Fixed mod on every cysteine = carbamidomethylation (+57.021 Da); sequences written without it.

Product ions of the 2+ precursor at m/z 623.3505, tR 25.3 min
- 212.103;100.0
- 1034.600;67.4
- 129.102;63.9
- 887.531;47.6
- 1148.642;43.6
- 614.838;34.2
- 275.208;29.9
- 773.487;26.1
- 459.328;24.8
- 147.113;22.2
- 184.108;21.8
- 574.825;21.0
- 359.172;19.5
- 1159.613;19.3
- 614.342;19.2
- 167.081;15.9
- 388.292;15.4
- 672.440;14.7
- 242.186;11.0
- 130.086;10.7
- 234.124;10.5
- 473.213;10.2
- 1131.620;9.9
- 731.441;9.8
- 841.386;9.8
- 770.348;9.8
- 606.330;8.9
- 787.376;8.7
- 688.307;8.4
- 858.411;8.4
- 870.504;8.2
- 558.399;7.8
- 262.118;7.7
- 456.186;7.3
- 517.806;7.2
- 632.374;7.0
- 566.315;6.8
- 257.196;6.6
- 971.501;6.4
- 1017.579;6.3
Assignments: 147.113 [y1 +K], 275.208 [y2 +K], 388.292 [y3 +L], 459.328 [y4 +A], 558.399 [y5 +V], 672.440 [y6 +N], 773.487 [y7 +T], 887.531 [y8 +N], 1034.600 [y9 +F], 517.806 [y9 2+], 1148.642 [y10 +N], 574.825 [y10 2+], 212.103 [b2 +PN], 359.172 [b3 +F], 473.213 [b4 +N], 688.307 [b6 +TN], 787.376 [b7 +V], 858.411 [b8 +A], 971.501 [b9 +L], 129.102 [y1-H2O], 130.086 [y1-NH3], 257.196 [y2-H2O], 870.504 [y8-NH3], 1017.579 [y9-NH3], 1131.620 [y10-NH3], 566.315 [y10-NH3 2+], 456.186 [b4-NH3], 770.348 [b7-NH3], 841.386 [b8-NH3], 184.108 [a2], 614.342 [precursor-H2O 2+], 614.838 [precursor-NH3 2+], 234.124 [int(NF-CO)], 242.186 [int(LK)], 262.118 [int(NF)]
Top hit: PNFNTNVALKK, 0.99
Intensity explained: 92%
Bond coverage: 10 of 10
Neutral mass: 1244.686 Da
Order taken from the database: none

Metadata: Experimental condition: run type: standard. Fragmentation used: HCD. Origin: chemical peptide synthesis.